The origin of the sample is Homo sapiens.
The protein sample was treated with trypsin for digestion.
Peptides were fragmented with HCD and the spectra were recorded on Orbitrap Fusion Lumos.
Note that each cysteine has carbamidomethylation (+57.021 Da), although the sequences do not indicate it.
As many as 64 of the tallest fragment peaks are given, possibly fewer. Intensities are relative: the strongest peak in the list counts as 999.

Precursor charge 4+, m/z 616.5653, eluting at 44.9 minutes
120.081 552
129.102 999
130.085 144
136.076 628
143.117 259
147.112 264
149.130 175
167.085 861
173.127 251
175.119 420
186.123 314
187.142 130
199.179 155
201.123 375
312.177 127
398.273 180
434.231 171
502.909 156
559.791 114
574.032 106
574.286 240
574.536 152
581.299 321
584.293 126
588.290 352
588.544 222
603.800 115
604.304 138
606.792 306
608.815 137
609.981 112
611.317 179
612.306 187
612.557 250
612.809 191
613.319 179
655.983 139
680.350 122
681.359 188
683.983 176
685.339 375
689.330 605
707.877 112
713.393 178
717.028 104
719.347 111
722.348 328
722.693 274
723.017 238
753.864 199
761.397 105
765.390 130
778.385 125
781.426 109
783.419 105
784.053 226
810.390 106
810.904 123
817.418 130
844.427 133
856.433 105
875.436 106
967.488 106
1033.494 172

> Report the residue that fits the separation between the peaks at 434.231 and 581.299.
The peaks are 147.068 apart, matching phenylalanine (F) with residue mass 147.068.

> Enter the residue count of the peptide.
Its length is 21 residues.

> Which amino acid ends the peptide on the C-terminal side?
R, arginine.

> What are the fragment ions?
120.08 (Imm-F); 136.08 (Imm-Y); 143.12 (a2); 175.12 (y1); 398.27 (b4); 434.23 (y4); 502.91 (y12+++); 574.03 (y19++++); 574.29 (y19++++ iso1); 574.54 (y19++++ iso2); 581.30 (y5); 588.29 (y20++++); 588.54 (y20++++ iso1); 603.80 (y10++); 604.30 (y10++ iso1); 612.31 (parent-NH3++++); 612.56 (parent-NH3++++ iso1); 612.81 (parent-NH3++++ iso2); 685.34 (y11++); 689.33 (y17+++); 722.35 (y18+++); 753.86 (y12++); 784.05 (y20+++); 810.39 (y13++); 844.43 (b8); 1033.49 (y17++)

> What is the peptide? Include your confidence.
1. IGKVTSEELHYFVQNHFTSAR, 99%